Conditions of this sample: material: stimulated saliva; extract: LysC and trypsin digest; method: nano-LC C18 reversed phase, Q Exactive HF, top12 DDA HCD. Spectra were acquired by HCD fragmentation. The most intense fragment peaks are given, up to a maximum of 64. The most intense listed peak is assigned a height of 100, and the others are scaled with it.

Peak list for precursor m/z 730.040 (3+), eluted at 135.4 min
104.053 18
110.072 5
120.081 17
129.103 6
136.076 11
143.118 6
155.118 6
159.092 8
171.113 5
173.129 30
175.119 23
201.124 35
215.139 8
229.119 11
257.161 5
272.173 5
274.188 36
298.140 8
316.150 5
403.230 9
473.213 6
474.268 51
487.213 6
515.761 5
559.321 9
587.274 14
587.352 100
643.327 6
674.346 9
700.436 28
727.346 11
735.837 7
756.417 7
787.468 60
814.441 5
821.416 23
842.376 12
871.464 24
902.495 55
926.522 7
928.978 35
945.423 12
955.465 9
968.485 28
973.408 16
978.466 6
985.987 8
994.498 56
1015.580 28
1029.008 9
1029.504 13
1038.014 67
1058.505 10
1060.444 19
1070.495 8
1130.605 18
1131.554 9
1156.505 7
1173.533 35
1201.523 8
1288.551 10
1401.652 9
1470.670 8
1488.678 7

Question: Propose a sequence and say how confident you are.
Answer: LSMDNNRNLDLDSIIAEVR
Probability: 0.99

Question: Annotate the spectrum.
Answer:
175.119	y1
274.188	y2
403.230	y3
474.268	y4
587.352	y5
700.436	y6
787.468	y7
902.495	y8
1015.580	y9
1130.605	y10
814.441	y14^2+
871.464	y15^2+
928.978	y16^2+
994.498	y17^2+
1038.014	y18^2+
201.124	b2
945.423	b8
473.213	b8^2+
1058.505	b9
1173.533	b10
587.274	b10^2+
1401.652	b12
1488.678	b13
257.161	y2-NH3
985.987	y17-NH3^2+
1029.008	y18-H2O^2+
1029.504	y18-NH3^2+
1156.505	b10-NH3
1470.670	b13-H2O
735.837	b13-H2O^2+
173.129	a2
229.119	int. LD
298.140	int. LDS-H2O
316.150	int. LDS
104.053	imm. M

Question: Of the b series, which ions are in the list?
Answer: b2, b8, b9, b10, b12 and b13.

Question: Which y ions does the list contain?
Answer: y1, y2, y3, y4, y5, y6, y7, y8, y9, y10, y14, y15, y16, y17 and y18.

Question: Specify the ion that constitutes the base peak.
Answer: m/z 587.352 = y5; the last 5 residues (IAEVR), charge 1+.